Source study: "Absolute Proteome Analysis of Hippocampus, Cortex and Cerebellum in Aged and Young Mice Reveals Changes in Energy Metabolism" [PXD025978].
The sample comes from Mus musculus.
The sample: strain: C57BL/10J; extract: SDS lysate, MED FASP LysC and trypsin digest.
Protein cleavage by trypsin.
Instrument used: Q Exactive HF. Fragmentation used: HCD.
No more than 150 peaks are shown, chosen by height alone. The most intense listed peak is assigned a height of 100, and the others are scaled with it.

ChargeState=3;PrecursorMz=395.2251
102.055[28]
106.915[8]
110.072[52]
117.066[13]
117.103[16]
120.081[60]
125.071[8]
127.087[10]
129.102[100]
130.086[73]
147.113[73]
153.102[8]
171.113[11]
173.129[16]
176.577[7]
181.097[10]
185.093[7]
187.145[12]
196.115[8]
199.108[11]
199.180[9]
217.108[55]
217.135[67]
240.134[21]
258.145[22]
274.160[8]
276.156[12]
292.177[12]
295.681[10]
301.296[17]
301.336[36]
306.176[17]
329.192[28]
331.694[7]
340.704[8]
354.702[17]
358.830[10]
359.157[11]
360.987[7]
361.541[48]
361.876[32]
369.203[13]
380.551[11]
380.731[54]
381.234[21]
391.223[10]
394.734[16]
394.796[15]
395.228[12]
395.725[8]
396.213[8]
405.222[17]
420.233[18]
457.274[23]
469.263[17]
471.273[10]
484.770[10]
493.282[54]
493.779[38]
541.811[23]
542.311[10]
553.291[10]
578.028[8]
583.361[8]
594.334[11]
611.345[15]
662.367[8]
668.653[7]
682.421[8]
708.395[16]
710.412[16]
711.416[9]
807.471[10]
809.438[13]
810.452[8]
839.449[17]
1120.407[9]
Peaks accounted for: y1-H2O at 129.10, y1 at 147.11, y1-NH3 at 130.09, Imm-F at 120.08, y8++ at 493.28, Imm-H at 110.07, y9+++ at 361.54, y8++ isotope at 493.78, y9+++ isotope at 361.88, y8+++ at 329.19, Imm-E at 102.06, y9++ at 541.81, y2-H2O at 258.15, b7++ at 405.22, int. PHRVAF at 708.40, b7 at 809.44, y2 at 276.16, a2 at 171.11, b2 at 199.11, int. PHR at 391.22, y8-NH3++ at 484.77, b2-H2O at 181.10, y9++ isotope at 542.31, b6 at 662.37, b6++ at 331.69
Putative peptide: TPHRVAFVEK
ID confidence: 0.99
Mods: none | Formula: C54H86N16O14 | Explained intensity: 50% | Protein match: Exocyst complex component 2 (Exoc2, Q9D4H1) | Residues: 445-454 | Taxon: Mus musculus | Observed mass: 1182.653 Da